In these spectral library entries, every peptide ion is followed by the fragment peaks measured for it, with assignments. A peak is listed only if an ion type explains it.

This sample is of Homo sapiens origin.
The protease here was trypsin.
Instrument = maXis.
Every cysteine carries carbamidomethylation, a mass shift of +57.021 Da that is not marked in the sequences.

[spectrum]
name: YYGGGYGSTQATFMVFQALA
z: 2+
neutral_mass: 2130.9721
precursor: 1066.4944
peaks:
276.135 : 6 (int(FQ))
347.171 : 19 (int(FQA))
441.184 : 6 (b4)
460.254 : 12 (int(FQAL))
498.202 : 9 (b5)
549.304 : 20 (y5)
661.261 : 5 (b6)
805.311 : 5 (b8)
888.347 : 5 (b9-H2O)
1105.474 : 6 (b11)
1188.498 : 7 (b12-H2O)
1206.493 : 7 (b12)
1353.594 : 10 (b13)
1484.635 : 35 (b14)
1565.695 : 8 (b15-H2O)
1583.700 : 52 (b15)
1730.746 : 15 (b16)
1912.803 : 12 (b18-NH3)
1929.844 : 100 (b18)
Confidence: 0.99

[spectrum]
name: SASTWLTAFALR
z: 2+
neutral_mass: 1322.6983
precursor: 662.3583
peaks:
329.150 : 16 (b4-H2O)
506.303 : 10 (y4)
577.349 : 28 (y5)
609.837 : 16 (y11-H2O++)
678.399 : 47 (y6)
791.479 : 100 (y7)
977.548 : 52 (y8)
1078.598 : 65 (y9)
Confidence: 0.99